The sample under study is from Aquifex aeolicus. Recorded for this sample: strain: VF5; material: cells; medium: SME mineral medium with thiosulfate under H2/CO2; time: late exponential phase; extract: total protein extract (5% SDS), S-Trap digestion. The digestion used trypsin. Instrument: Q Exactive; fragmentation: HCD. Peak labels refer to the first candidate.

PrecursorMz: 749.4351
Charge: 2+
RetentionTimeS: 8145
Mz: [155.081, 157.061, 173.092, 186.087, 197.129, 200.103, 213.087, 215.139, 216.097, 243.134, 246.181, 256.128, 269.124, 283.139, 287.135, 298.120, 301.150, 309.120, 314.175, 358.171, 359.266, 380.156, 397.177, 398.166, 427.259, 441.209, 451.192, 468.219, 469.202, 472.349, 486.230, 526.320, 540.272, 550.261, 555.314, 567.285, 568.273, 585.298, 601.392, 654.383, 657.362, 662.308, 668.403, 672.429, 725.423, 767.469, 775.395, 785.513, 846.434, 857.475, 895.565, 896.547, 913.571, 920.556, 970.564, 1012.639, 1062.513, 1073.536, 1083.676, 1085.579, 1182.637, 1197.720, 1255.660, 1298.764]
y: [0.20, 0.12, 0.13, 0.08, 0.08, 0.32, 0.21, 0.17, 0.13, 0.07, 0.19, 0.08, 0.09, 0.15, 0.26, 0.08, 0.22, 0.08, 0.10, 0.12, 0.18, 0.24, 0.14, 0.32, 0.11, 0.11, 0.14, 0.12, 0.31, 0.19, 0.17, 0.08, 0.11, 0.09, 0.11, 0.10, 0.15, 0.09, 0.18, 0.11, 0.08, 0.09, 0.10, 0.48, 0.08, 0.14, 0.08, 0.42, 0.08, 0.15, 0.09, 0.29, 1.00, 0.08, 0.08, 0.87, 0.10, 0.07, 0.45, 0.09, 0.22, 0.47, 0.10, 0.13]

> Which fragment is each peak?
y2 +VK (246.18), y3 +L (359.27), y4 +L (472.35), y5 +E (601.39), y6 +A (672.43), y7 +I (785.51), y8 +Q (913.57), y9 +V (1012.64), y10 +A (1083.68), y11 +N (1197.72), y12 +T (1298.76), b3 +GAA (200.10), b4 +T (301.15), b6 +NA (486.23), b7 +V (585.30), y8-H2O (895.57), y8-NH3 (896.55), b4-H2O (283.14), b5-NH3 (398.17), b6-H2O (468.22), b6-NH3 (469.20), b7-H2O (567.29), b7-NH3 (568.27), int AT-H2O (155.08), int AT (173.09), int NA (186.09), int EL-CO (215.14), int TN (216.10), int EL (243.13), int ATN-H2O (269.12), int ATN (287.14), int AATN (358.17)

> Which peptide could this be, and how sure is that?
GAATNAVQIAELLVK
Estimated confidence: 99%
Runners-up: n/a

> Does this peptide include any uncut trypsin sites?
The peptide contains none.

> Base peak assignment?
That's y8 at m/z 913.571, in other words the last 8 residues (QIAELLVK), charge 1+.